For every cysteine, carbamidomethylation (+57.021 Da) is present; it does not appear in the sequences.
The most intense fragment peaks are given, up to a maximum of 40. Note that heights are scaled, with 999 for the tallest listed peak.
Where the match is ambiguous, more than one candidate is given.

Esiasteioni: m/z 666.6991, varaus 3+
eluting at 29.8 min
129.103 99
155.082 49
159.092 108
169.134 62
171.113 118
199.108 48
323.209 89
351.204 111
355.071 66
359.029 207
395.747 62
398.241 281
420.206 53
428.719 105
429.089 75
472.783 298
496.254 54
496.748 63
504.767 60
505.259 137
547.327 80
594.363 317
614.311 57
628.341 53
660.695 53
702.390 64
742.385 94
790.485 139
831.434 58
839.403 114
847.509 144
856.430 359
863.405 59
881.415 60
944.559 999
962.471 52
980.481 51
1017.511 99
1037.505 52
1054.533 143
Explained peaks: y1-H2O (129.103), internal PG (155.082), b2-NH3 (199.108), internal PGPV (351.204), y8^2 (395.747), y4 (398.241), b8-NH3^2 (420.206), b8^2 (428.719), y10^2 (472.783), internal PGPVPV (547.327), y6 (594.363), b6 (628.341), prec-H2O^3 (660.695), b7 (742.385), y8 (790.485), b8-NH3 (839.403), y9 (847.509), b8 (856.430), y10 (944.559), b10-NH3 (1037.505), b10 (1054.533)
Possible identities: {"KSQGNINNPTPGPVPVPGPK": 0.90}
Mods: none
Molecular formula: C88H144N26O27
Calculated monoisotopic mass: 1997.0694 Da
Precursor mass error: +3.0 ppm
Source protein: Ecto-ADP-ribosyltransferase 3 (ART3, Q13508)
Species: Homo sapiens
Measured neutral mass: 1997.075 Da
Residues whose order the peaks leave open: K1-I6, P9-T10, P13-V14, P15-V16, P17-K20

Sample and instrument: The sample originates from Homo sapiens. Fragmentation method: HCD.